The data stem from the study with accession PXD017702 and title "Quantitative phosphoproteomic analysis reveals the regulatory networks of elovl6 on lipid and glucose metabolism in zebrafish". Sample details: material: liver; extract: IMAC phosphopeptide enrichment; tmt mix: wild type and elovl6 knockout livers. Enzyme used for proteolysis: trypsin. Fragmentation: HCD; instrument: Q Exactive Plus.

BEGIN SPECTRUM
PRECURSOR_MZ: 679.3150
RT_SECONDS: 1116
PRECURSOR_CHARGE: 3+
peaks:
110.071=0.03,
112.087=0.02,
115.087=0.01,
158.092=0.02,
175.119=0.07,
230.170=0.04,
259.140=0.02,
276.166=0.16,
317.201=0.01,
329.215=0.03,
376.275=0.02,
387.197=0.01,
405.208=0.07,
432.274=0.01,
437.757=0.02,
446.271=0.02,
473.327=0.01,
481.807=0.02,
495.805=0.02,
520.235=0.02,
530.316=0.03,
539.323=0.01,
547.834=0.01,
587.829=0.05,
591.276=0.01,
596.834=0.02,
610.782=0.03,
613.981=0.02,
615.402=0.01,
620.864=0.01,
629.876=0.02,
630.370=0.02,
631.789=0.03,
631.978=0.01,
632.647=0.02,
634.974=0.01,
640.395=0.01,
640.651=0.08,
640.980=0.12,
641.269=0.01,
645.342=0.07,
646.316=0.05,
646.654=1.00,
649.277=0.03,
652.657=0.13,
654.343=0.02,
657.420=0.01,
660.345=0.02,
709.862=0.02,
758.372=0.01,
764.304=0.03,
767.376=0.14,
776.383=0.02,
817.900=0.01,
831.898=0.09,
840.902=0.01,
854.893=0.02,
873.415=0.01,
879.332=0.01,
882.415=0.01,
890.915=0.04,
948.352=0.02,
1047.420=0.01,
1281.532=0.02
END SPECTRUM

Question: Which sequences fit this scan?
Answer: [TMT6plex]-SIARPHVS[Phospho]DDEDETR
Conf.: 99%

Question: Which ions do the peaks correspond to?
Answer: 646.65 -> prec-H3PO4 3+ | 276.17 -> y2 | 767.38 -> b12-H3PO4 2+ | 831.90 -> b13-H3PO4 2+ | 405.21 -> y3 | 175.12 -> y1 | 645.34 -> b10-H3PO4 2+ | 587.83 -> b9-H3PO4 2+ | 230.17 -> whole tag | 649.28 -> y5 | 764.30 -> y6 | 329.22 -> b4 2+ | 530.32 -> b8-H3PO4 2+ | 110.07 -> Imm-H | 112.09 -> Imm-R-NH3 | 709.86 -> b11-H3PO4 2+ | 158.09 -> y1-NH3 | 446.27 -> b6 2+ | 495.81 -> b7 2+ | 1281.53 -> y11-H3PO4 | 520.24 -> y4 | 259.14 -> y2-NH3 | 948.35 -> y8-H3PO4 | 437.76 -> b6-NH3 2+ | 1047.42 -> y9-H3PO4 | 640.40 -> b4-NH3 | 879.33 -> y7 | 882.42 -> b14-H3PO4 2+ | 473.33 -> a3 | 317.20 -> b1 | 657.42 -> b4 | 641.27 -> y11-H3PO4 2+ | 387.20 -> y3-H2O

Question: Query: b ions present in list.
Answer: b1, b4, b6 and b7.

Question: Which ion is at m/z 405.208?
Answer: You are looking at y3 at m/z 405.208, which corresponds to the last 3 residues (ETR), charge 1+.

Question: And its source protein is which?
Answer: Si:dkey-67c22.2 (sona, A0A8N7UZ56), residues 1055 to 1069.

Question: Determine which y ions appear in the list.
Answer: y1, y2, y3, y4, y5, y6 and y7.